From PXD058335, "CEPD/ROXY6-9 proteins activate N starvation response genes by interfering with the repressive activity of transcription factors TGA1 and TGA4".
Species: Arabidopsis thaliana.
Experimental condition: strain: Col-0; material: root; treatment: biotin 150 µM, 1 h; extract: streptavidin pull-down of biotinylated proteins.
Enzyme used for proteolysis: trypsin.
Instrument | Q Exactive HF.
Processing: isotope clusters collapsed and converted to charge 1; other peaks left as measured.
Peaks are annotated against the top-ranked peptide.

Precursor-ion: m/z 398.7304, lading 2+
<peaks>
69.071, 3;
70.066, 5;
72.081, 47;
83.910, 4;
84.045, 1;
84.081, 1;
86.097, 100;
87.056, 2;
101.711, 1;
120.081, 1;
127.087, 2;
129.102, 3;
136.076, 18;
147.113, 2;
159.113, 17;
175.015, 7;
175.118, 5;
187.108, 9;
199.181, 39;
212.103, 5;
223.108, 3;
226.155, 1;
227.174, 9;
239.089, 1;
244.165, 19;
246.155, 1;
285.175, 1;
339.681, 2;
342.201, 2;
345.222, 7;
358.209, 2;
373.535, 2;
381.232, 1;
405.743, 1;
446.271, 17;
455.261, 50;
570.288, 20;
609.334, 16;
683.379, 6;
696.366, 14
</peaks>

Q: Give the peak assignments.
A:
y1	147.11
y2	244.17
y3	358.21
y4	455.26
y5	570.29
y6	683.38
b2	227.17
b3	342.20
y1-H2O	129.10
y2-H2O	226.16
a2	199.18
int(PN)	212.10
imm(P)	70.07
imm(K-NH3)	84.08
imm(L/I)	86.10
imm(N)	87.06

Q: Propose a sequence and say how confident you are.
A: ILDPNPK, 99%

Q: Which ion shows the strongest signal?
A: m/z 86.097 corresponds to imm(L/I), i.e. the immonium ion of leucine or isoleucine.

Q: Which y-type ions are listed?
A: y1, y2, y3, y4, y5 and y6.

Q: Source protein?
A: CBL-interacting serine/threonine-protein kinase 24 (CIPK24, Q9LDI3), residues 244 to 250; number of other genes with the same peptide: 2.

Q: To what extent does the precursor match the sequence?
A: Theory gives m/z 398.7318; the error is then -3.5 ppm.